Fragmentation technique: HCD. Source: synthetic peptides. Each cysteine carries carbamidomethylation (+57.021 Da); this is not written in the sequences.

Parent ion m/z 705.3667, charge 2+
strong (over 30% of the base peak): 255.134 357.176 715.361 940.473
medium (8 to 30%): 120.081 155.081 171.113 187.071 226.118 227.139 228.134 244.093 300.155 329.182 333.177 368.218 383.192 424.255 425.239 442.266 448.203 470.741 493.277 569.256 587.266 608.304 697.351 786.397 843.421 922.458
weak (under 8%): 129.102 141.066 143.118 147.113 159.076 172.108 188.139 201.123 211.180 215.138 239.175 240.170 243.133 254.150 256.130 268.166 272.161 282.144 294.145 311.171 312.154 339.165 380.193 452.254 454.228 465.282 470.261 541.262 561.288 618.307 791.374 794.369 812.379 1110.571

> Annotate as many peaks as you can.
y1-H2O 129.102
int LG-CO 143.118
y1 147.113
int PG 155.081
a2 159.076
int LG 171.113
b2 187.071
int EL-CO 215.138
int PGA 226.118
int EL 243.133
int GLP 268.166
a3 272.161
b3-H2O 282.144
b3 300.155
a4 329.182
y3 333.177
b4-H2O 339.165
b4 357.176
int PGAPG 380.193
int PGID 383.192
a5 442.266
y4 448.203
b5-H2O 452.254
b5 470.261
y10^2 470.741
int PGAPGI 493.277
y5 561.288
int PGIDGE 569.256
y6 618.307
y7-H2O 697.351
y7 715.361
y8 786.397
y9 843.421
y10-H2O 922.458
y10 940.473
y12 1110.571

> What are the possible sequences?
GELGLPGAPGIDGEK
P(correct): 99%
Alternative assignments: n/a

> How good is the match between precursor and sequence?
m/z calculated: 705.3672. Resulting error: -0.7 ppm.